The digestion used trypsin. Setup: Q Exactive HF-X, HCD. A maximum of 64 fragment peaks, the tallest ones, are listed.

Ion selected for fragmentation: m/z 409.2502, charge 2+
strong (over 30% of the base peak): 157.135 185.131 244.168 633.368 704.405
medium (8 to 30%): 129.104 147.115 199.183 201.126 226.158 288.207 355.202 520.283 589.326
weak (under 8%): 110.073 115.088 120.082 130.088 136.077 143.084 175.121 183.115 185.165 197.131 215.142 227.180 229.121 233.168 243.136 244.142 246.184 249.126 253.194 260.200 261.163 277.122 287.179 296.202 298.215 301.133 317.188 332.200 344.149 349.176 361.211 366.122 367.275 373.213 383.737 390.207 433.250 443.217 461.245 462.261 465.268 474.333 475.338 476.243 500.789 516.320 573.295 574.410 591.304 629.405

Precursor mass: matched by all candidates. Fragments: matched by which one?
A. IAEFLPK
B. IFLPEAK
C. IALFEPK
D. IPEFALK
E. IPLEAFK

C, i.e. IALFEPK. Looking at matched b and y ions, we get 7 for A, 3 for B, 9 for C, 3 for D and 2 for E.

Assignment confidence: very high
Peak identities: 244.17 = y2 | 704.41 = y6 | 633.37 = y5 | 157.14 = a2 | 185.13 = b2 | 520.28 = y4 | 355.20 = y3-H2O | 147.12 = y1 | 129.10 = y1-H2O | 226.16 = y2-H2O | 120.08 = F immonium | 373.21 = y3 | 277.12 = internal FE | 261.16 = internal LF | 233.17 = internal LF-CO | 130.09 = y1-NH3 | 332.20 = internal ALF | 461.25 = internal ALFE | 317.19 = y5++ | 390.21 = internal LFE | 298.22 = b3 | 249.13 = internal FE-CO